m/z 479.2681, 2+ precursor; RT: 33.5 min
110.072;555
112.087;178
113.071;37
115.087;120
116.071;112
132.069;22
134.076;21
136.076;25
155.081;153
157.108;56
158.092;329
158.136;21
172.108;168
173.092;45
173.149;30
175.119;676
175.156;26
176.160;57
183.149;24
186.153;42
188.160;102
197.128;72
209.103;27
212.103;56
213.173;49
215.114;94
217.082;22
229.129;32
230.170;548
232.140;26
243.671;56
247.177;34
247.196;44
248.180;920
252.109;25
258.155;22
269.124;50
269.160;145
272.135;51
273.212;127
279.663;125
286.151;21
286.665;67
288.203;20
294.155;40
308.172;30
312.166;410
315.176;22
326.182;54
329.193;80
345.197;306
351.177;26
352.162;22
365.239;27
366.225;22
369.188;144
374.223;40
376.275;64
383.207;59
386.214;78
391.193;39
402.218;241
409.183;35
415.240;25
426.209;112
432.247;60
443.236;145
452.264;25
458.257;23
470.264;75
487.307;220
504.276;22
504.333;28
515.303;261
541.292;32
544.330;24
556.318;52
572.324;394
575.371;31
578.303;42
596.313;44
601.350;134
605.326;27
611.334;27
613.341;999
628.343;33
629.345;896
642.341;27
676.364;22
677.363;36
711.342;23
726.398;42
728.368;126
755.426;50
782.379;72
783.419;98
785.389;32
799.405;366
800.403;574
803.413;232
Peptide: [TMT6plex]-DGLGGPGR - 99%
Modifications: a TMT 6/10/11-plex tag on the N-terminus | Formula: C37[13C]4H69N12[15N]O13 | Theoretical neutral mass: 956.5242 Da | Precursor mass error: -2.7 ppm | Explained intensity: 56% | Bond coverage: 7 of 7 | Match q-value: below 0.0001 | Precursor neutral mass: 956.522 Da | Order not fixed by the main ion series: none
Fragment annotation:
- imm R-NH3, 112.087
- int(GP), 155.081
- y1-H2O, 157.108
- y1-NH3, 158.092
- y1, 175.119
- int(GGP), 212.103
- y2-NH3, 215.114
- whole tag, 230.170
- y2, 232.140
- int(GGPG), 269.124
- y3-NH3, 312.166
- y3, 329.193
- b1, 345.197
- y4-NH3, 369.188
- a2, 374.223
- y4, 386.214
- b2, 402.218
- y5-NH3, 426.209
- y5, 443.236
- p-H2O^2+, 470.264
- a3, 487.307
- b3, 515.303
- a4, 544.330
- y6, 556.318
- b4, 572.324
- y7-NH3, 596.313
- a5, 601.350
- b5-H2O, 611.334
- y7, 613.341
- b5, 629.345
- b6, 726.398
- a7, 755.426
- b7, 783.419

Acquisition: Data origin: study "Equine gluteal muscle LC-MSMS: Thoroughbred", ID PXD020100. Taxonomy: Equus caballus. Sample conditions: strain: Thoroughbred; material: gluteus medius muscle; mixed groups: 5 RER-susceptible and 5 control horses in one TMT11 multiplex. Enzyme: trypsin. These spectra were measured on Q Exactive HF.